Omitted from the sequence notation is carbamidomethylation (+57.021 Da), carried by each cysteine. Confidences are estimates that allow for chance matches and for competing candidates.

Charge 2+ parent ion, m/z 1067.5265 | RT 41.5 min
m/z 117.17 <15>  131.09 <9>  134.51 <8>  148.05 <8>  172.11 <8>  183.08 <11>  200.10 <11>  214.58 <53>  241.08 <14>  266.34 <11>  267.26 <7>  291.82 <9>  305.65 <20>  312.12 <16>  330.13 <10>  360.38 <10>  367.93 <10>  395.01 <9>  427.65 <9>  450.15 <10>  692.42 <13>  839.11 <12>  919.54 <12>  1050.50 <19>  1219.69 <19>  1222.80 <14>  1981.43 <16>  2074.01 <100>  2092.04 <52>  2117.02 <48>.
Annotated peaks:
- 172.11: a2
- 200.10: b2
- 312.12: b3-NH3
- 692.42: y5
- 919.54: y7
- 1219.69: y10
What it could be:
* QAEEAEEQSNVNLAK[+43.0058]FRK [outside chance]

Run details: Biological source: Mus musculus. Conditions of this sample: genotype: PABPN1 knockdown (shRNA); extract: acetyl-lysine peptide enrichment. The proteins underwent trypsin digestion. For these measurements the instrument was Q Exactive.